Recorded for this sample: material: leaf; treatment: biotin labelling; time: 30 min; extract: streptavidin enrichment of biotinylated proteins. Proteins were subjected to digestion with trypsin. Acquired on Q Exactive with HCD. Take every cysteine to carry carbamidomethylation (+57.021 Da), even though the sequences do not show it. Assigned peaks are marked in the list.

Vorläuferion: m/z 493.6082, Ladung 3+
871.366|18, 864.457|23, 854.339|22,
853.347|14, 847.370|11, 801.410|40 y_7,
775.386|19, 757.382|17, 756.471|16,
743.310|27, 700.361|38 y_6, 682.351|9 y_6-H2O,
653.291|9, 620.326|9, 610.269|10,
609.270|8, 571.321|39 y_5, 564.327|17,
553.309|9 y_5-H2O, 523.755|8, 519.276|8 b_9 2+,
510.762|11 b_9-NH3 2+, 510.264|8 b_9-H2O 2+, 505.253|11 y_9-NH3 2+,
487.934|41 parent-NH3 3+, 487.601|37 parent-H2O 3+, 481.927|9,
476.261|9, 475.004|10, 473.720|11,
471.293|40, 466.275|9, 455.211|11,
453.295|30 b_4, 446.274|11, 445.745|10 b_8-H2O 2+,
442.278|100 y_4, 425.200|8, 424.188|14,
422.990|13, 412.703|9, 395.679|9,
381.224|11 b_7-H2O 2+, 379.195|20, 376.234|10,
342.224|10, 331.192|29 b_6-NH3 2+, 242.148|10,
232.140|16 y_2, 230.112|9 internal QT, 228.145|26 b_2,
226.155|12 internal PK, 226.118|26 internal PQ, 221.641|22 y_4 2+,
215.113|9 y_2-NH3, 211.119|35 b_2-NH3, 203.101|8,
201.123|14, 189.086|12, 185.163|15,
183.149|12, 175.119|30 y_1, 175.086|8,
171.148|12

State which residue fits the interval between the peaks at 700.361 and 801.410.
Subtraction gives 101.049, which matches the residue mass of threonine (T) (101.048).

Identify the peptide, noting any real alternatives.
ARPKPQTEEPIGR - 99%

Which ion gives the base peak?
mz=442.278; ion=y_4; description=the last 4 residues (PIGR), charge 1+